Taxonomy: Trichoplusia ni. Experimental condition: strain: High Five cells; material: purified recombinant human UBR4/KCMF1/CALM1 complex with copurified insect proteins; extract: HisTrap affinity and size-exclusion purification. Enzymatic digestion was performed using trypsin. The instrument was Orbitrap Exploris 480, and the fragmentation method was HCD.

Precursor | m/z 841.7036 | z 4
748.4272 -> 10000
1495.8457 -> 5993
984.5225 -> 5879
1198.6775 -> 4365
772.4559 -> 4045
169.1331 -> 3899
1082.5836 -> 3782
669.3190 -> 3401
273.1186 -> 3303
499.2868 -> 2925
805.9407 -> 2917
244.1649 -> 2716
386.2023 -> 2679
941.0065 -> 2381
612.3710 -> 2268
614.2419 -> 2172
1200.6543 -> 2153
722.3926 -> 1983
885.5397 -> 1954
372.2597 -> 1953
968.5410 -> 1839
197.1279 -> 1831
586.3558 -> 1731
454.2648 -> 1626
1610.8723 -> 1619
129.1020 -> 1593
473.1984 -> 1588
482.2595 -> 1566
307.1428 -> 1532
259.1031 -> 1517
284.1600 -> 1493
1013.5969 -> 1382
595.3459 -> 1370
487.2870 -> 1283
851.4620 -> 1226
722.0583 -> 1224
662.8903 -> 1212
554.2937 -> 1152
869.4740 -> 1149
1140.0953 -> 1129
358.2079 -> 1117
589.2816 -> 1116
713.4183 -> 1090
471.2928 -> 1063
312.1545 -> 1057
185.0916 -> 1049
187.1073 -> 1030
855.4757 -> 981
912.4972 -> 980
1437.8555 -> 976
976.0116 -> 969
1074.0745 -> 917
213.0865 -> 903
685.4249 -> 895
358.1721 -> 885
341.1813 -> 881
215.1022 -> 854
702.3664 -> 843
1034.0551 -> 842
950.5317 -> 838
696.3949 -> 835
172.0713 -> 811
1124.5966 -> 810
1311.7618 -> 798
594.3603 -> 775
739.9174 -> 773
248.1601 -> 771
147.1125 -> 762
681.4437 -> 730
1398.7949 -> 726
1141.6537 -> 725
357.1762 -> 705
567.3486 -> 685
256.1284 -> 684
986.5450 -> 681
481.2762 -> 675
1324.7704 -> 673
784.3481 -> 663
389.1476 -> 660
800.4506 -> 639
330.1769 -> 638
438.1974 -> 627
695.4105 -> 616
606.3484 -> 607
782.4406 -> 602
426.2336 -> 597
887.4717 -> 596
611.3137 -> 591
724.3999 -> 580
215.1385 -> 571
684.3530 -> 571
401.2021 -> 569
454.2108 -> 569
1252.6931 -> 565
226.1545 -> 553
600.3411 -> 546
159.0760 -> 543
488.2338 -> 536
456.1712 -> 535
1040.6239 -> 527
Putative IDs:
1. TGNLLLTSSVVDPVSGNVDPSLGQQISVVDKPK 99%
PTMs: none; Precursor mass error: -2.4 ppm; Backbone bonds with an ion: 30 of 32; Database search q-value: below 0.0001; Protein: Protein 4.1 homolog isoform X1 (LOC113494423, A0A7E5VJS5); Residues: 1404-1436; Taxon: Trichoplusia ni
Assigned peaks:
- 129.1020: y(1)-H2O
- 147.1125: y(1)
- 159.0760: b(2)
- 169.1331: internal PV-CO
- 172.0713: internal GN
- 185.0916: internal PS
- 187.1073: internal SV
- 197.1279: internal PV
- 213.0865: internal DP
- 215.1022: internal VD
- 215.1385: internal LT
- 226.1545: y(2)-H2O
- 244.1649: y(2)
- 259.1031: internal SGN
- 273.1186: b(3)
- 284.1600: internal PVS
- 312.1545: internal VDP
- 341.1813: internal DKP
- 358.1721: internal VSGN
- 358.2079: a(4)
- 372.2597: y(3)
- 386.2023: b(4)
- 401.2021: internal SVVD
- 471.2928: a(5)
- 481.2762: b(5)-H2O
- 482.2595: b(5)-NH3
- 487.2870: y(4)
- 499.2868: b(5)
- 554.2937: internal PVSGNV
- 586.3558: y(5)
- 594.3603: b(6)-H2O
- 595.3459: b(6)-NH3
- 611.3137: internal PSLGQQ
- 612.3710: b(6)
- 685.4249: y(6)
- 695.4105: b(7)-H2O
- 696.3949: b(7)-NH3
- 713.4183: b(7)
- 722.0583: y(21)+++
- 722.3926: y(21)+++ isotope
- 739.9174: y(14)-NH3++
- 748.4272: y(14)++
- 772.4559: y(7)
- 782.4406: b(8)-H2O
- 800.4506: b(8)
- 805.9407: y(15)++
- 855.4757: y(16)++
- 869.4740: b(9)-H2O
- 885.5397: y(8)
- 912.4972: y(17)++
- 941.0065: y(18)++
- 968.5410: b(10)-H2O
- 976.0116: y(19)-NH3++
- 984.5225: y(19)++
- 986.5450: b(10)
- 1013.5969: y(9)
- 1034.0551: y(20)++
- 1074.0745: y(21)-NH3++
- 1082.5836: y(21)++
- 1140.0953: y(22)++
- 1141.6537: y(10)
- 1198.6775: y(11)
- 1200.6543: b(12)
- 1311.7618: y(12)
- 1398.7949: y(13)
- 1495.8457: y(14)
- 1610.8723: y(15)